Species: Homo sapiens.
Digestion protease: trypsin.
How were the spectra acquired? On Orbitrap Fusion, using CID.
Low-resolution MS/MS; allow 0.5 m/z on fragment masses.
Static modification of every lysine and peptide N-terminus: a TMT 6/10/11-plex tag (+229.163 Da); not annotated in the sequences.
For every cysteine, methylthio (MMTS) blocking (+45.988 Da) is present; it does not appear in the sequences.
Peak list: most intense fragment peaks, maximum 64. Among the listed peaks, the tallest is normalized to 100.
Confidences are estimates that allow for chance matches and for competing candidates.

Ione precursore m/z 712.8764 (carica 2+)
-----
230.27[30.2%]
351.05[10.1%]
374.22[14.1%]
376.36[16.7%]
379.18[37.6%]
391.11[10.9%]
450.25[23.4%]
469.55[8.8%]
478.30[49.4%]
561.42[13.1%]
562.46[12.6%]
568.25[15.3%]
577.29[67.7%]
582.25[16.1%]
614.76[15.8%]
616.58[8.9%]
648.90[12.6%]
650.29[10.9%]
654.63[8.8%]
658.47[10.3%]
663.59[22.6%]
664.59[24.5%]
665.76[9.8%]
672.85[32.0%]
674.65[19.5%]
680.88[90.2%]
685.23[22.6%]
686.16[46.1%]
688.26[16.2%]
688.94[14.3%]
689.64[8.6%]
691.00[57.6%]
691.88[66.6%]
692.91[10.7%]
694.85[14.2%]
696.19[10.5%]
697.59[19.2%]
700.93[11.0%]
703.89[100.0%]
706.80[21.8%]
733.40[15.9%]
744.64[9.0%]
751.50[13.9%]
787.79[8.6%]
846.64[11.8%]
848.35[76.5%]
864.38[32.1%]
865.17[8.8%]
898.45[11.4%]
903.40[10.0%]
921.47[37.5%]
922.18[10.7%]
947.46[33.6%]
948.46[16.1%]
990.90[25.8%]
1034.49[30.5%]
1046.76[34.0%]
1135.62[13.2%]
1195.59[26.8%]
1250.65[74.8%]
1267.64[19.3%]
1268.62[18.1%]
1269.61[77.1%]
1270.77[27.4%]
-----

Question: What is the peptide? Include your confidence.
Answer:
1. CVVSSLGITDR - 99%

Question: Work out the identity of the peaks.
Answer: 391.11 y3+; 561.42 y5+; 848.35 y8+; 947.46 y9+; 1046.76 y10+; 379.18 b1+; 478.30 b2+; 577.29 b3+; 751.50 b5+; 864.38 b6+; 921.47 b7+; 1034.49 b8+; 1135.62 b9+; 1250.65 b10+; 374.22 y3-NH3+; 733.40 b5-H2O+; 903.40 b7-H2O+; 351.05 a1+; 450.25 a2+; 703.89 p-H2O++; 948.46 y9+ isotope

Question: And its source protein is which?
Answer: Protein RRP5 homolog (PDCD11, Q14690), residues 151 to 161.